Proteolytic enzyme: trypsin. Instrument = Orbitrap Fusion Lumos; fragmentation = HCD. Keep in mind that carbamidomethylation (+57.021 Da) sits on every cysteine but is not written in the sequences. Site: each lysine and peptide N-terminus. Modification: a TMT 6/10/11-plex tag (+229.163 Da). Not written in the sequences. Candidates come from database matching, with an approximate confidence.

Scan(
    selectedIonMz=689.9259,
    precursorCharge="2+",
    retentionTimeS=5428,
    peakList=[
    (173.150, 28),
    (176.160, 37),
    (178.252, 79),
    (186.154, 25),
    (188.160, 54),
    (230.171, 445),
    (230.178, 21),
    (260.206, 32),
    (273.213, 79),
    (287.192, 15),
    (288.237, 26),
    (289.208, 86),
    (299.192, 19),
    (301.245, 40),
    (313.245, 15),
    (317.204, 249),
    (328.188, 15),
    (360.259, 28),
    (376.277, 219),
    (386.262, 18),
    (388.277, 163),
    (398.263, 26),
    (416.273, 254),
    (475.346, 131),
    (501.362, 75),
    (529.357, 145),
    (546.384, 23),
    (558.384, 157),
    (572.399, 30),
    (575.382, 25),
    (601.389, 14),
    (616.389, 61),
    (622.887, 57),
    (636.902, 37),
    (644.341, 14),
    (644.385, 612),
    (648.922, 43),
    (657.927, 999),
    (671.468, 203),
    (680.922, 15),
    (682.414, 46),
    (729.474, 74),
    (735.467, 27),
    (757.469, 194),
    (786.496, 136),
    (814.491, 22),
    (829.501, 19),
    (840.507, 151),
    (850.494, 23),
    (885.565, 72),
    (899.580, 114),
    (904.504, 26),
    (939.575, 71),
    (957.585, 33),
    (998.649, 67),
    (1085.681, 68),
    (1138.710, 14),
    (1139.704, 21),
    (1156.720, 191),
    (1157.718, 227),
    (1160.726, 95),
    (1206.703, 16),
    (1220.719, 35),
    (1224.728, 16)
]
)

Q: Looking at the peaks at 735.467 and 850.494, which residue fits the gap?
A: Measured gap 115.027 versus residue mass 115.027: a match to aspartate (D).

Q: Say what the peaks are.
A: 657.927 precursor-CH4SO(2+); 644.385 b(4); 230.171 intact tag; 416.273 b(2); 317.204 b(1); 376.277 y(1); 671.468 y(4)-CH4SO; 757.469 b(5); 388.277 a(2); 558.384 y(3)-CH4SO; 840.507 b(6)-CH4SO; 529.357 b(3); 786.496 y(5)-CH4SO; 475.346 y(2); 899.580 y(6)-CH4SO; 289.208 a(1); 501.362 a(3); 729.474 a(5); 939.575 b(7)-CH4SO; 998.649 y(7)-CH4SO; 616.389 a(4); 735.467 y(4); 398.263 b(2)-H2O; 904.504 b(6); 850.494 y(5); 680.922 precursor-H2O(2+); 328.188 int(VID)

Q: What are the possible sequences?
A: SVIDLM(+15.99)VK
Certainty: 99%

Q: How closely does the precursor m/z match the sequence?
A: A theoretical m/z of 689.9226 puts the error at +4.7 ppm.

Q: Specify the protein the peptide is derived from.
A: [Ribosomal protein bS18]-alanine N-acetyltransferase (Dhaf_1392, B8G2D0), residues 88 to 95.

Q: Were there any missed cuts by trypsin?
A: None present.